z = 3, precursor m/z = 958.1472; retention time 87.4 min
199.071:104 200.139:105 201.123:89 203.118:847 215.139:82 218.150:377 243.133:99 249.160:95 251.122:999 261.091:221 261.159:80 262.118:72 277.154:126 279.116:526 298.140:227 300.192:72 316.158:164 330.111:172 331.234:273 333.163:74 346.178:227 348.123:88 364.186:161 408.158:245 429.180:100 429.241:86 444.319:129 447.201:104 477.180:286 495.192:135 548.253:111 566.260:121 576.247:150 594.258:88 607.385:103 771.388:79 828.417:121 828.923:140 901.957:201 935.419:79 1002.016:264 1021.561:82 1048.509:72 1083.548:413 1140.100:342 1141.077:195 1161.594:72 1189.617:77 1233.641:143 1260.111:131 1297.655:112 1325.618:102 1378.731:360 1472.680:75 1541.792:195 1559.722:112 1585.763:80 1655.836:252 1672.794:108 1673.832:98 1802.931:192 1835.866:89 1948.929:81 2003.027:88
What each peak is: 218.150 = y2; 331.234 = y3; 444.319 = y4; 607.385 = y5; 1021.561 = y8; 1378.731 = y12; 1541.792 = y13; 1655.836 = y14; 828.417 = y14^2; 901.957 = y15^2; 2003.027 = y17; 1002.016 = y17^2; 1083.548 = y18^2; 1140.100 = y19^2; 1189.617 = y20^2; 1297.655 = y22^2; 279.116 = b2; 408.158 = b3; 495.192 = b4; 594.258 = b5; 200.139 = y2-H2O; 201.123 = y2-NH3; 477.180 = b4-H2O; 576.247 = b5-H2O; 251.122 = a2; 249.160 = int(IY-CO); 261.091 = int(ME); 261.159 = int(LF); 262.118 = int(FN); 277.154 = int(IY); 300.192 = int(SVI); 330.111 = int(MES-H2O); 346.178 = int(IYS-H2O); 348.123 = int(MES); 364.186 = int(IYS); 828.923 = y14^2 isotope
Proposed peptide: FMESVIYSLFNYGSNVREEYLLAK
Match probability: 0.99
Theoretical neutral mass: 2871.4153 Da; Precursor mass error: +1.5 ppm; Intensity explained: 66%; Cleavages seen: 15 of 23; Source protein: Ras GTPase-activating-like protein IQGAP1 (DPMN_106592, A0A9D4K591); Location: 1123-1146; Measured neutral mass: 2871.420 Da; Residues the ladder does not order: F1-M2, S8-L9, G13-V16, R17-E19, A23-K24

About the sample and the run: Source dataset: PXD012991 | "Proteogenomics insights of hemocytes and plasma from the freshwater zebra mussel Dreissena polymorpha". The origin of the sample is Dreissena polymorpha. The digestion used trypsin. Note that the instrument was Q Exactive.